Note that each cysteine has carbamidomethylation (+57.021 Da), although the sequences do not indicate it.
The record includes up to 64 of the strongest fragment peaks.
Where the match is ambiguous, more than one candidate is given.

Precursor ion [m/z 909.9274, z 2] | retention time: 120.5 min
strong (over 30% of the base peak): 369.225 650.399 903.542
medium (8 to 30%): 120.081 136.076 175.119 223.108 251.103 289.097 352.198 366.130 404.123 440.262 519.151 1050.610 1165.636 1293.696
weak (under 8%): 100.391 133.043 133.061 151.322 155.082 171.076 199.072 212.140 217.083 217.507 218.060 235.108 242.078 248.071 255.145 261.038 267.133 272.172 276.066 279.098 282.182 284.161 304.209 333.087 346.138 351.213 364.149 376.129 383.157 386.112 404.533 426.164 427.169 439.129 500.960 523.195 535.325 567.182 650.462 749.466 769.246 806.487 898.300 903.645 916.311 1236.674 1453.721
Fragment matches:
- 120.081: imm(F)
- 133.043: imm(C(cam))
- 136.076: imm(Y)
- 155.082: int(PG)
- 175.119: y1+
- 218.060: int(CG)
- 223.108: a2+
- 248.071: int(DC-CO)
- 251.103: b2+
- 255.145: y2-NH3+
- 272.172: y2+
- 276.066: int(DC)
- 279.098: int(YD)
- 282.182: int(PLA)
- 289.097: int(CGA)
- 333.087: int(DCG)
- 351.213: y3-H2O+
- 352.198: y3-NH3+
- 366.130: b3+
- 369.225: y3+
- 404.123: int(DCGA)
- 439.129: int(YDC)
- 440.262: y4+
- 535.325: int(PGVPLA)
- 650.399: y6+
- 749.466: y7+
- 769.246: b7+
- 806.487: y8+
- 898.300: b8-H2O+
- 903.542: y9+
- 916.311: b8+
- 1050.610: y10+
- 1165.636: y11+
- 1236.674: y12+
- 1293.696: y13+
- 1453.721: y14+
Interpretation: SYDCGADFPGVPLAPPR, probability 99%
Modifications: only the fixed ones; Precursor mass error: -0.2 ppm; Explained intensity: 89%; Protein: Laminin subunit beta-2 (LAMB2, P55268); Protein positions: 179-195; Protein's organism: Homo sapiens; Peptide ends: one end was not made by the enzyme; Residues the ladder does not order: S1-Y2, P12-L13

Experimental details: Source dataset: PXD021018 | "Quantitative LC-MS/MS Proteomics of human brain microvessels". Material from Homo sapiens was analysed. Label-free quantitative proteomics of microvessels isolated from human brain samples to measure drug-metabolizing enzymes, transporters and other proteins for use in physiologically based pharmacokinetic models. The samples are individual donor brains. Sample details: material: brain microvessels; extract: tryptic peptides (FASP). The sample was digested using trypsin. The fragmentation method was HCD, and the measurements were made on Q Exactive HF.